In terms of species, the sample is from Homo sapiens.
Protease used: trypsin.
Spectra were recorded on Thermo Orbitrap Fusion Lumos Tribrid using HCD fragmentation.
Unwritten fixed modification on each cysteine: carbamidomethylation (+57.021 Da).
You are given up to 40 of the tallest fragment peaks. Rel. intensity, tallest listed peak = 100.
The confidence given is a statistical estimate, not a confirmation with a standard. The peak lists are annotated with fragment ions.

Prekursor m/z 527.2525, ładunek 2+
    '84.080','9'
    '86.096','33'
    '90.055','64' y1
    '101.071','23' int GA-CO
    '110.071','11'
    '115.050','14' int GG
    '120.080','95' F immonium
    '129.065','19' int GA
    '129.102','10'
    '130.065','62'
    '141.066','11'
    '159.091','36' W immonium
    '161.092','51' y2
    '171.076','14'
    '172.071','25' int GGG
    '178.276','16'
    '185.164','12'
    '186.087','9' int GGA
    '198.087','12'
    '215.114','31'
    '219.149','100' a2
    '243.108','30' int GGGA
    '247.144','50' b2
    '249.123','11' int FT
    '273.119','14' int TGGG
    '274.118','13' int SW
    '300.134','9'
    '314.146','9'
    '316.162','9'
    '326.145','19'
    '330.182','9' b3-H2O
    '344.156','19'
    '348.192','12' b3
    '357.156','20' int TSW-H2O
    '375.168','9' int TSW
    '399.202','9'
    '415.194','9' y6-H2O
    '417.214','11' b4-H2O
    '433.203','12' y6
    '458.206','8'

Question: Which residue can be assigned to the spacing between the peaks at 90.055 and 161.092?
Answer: Taking the difference yields 71.037, in agreement with alanine (A), residue mass 71.037.

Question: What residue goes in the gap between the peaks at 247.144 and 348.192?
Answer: That is a gap of 101.048, so it matches threonine (T) (residue mass 101.048).

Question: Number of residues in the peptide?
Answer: Number of residues: 11.

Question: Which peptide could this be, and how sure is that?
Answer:
1. VFTSWTGGGAA (0.99)

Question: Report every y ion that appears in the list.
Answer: y1, y2 and y6.

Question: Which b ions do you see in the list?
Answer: b2 and b3.

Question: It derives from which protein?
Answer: Protease 1 (P15636, Achromobacter lyticus), residues 435 to 445.